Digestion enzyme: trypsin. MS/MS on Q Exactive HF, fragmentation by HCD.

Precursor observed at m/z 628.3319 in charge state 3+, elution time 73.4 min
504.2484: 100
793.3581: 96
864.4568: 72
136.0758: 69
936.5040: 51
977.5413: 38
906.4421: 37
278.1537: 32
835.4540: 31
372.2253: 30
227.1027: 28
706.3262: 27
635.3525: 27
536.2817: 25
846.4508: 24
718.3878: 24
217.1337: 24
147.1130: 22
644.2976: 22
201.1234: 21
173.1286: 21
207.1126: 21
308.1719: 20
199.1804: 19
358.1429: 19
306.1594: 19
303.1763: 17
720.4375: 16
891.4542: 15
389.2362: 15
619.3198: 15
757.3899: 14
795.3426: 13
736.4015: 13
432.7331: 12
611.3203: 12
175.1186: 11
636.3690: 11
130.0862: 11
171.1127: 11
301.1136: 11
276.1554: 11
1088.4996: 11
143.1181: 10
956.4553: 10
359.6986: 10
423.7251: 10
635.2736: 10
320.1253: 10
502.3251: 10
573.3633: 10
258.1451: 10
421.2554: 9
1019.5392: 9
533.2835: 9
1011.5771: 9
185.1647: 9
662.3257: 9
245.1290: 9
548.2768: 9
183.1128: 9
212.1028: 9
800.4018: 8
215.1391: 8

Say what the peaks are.
y1-NH3: 130.09
a2: 143.12
y1: 147.11
b2: 171.11
internal-VT-CO: 173.13
internal-VT-H2O: 183.11
internal-VT: 201.12
internal-PE: 227.10
y2: 278.15
b3: 308.17
internal-MPE: 358.14
b7-H2O 2+: 359.70
b4: 421.26
b8-H2O 2+: 423.73
b8 2+: 432.73
y4: 504.25
b5: 536.28
b6: 635.35
y6: 706.33
b7-H2O: 718.39
b7: 736.40
y7: 793.36
b8-H2O: 846.45
b8: 864.46
y8: 906.44
b9: 977.54

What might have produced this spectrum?
VAHIDVTQLLSAMPEMK (confidence 99%)

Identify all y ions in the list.
y1, y2, y4, y6, y7 and y8.

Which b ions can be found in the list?
b2, b3, b4, b5, b6, b7, b8 and b9.